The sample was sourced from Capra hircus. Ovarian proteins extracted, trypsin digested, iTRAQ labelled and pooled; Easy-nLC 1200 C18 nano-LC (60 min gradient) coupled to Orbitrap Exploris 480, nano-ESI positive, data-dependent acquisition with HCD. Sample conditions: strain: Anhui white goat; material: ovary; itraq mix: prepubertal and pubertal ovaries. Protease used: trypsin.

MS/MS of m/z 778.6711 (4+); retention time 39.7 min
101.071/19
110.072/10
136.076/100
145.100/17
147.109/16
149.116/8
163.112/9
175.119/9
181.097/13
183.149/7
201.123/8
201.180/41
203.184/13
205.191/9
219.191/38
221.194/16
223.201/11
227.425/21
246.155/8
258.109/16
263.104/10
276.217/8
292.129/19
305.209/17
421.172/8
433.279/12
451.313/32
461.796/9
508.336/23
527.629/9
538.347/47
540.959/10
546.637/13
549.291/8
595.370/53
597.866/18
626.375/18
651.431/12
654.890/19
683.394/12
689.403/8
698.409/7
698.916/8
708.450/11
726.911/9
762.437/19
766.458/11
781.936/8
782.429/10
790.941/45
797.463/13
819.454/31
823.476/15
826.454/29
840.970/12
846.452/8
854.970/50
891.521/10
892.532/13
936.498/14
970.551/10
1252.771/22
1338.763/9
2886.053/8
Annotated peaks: 451.313: y(1) | 538.347: y(2) | 651.431: y(3) | 626.375: b(5)(2+) | 683.394: b(6)(2+) | 726.911: b(7)(2+) | 790.941: b(8)(2+) | 819.454: b(9)(2+) | 854.970: b(10)(2+) | 936.498: b(11)(2+) | 781.936: b(8)-18(2+) | 782.429: b(8)-17(2+) | 846.452: b(10)-17(2+) | 292.129: GAY internal | 421.172: YQE internal | 101.071: imm(Q) | 136.076: imm(Y) | 305.209: cleaved tag
Proposed sequence: (+304.21)-K(+304.21)QTID(+57.02)NSQGAYQEAFNISK(+304.21) (65%) / none of these (35%)